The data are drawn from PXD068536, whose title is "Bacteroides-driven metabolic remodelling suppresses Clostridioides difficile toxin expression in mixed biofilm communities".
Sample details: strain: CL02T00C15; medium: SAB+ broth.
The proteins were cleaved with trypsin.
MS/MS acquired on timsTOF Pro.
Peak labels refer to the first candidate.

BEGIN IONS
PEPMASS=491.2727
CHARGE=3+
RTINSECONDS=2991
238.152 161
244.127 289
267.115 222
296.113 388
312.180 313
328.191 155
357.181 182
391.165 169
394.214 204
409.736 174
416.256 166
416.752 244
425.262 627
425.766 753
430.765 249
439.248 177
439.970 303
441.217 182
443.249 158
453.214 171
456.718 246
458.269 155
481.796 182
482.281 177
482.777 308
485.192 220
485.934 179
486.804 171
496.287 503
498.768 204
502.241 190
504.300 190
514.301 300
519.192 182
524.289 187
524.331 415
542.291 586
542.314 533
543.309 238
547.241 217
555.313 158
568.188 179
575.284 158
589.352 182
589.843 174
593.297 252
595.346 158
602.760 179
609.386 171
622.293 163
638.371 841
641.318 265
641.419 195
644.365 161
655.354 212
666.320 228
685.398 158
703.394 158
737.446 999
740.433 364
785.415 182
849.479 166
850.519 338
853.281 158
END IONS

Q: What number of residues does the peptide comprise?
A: The peptide has 12 residues.

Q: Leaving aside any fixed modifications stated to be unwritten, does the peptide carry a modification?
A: No, there is none to report.

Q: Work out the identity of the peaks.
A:
y2: 312.180
y3: 425.262
y4: 524.331
y5: 638.371
y6: 737.446
y7: 850.519
y7(2+): 425.766
y10(2+): 589.352
b5: 622.293
a2: 267.115

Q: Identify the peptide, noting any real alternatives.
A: MYVVEIVNVLHR
Confidence: 99%
Other contenders: n/a

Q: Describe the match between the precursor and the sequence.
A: Expected m/z 491.2745; deviation -3.7 ppm.

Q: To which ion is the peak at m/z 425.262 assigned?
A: The ion y3 accounts for m/z 425.262: the last 3 residues (LHR), charge 1+.

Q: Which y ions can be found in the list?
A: y2, y3, y4, y5, y6, y7 and y10.

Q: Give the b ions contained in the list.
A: b5.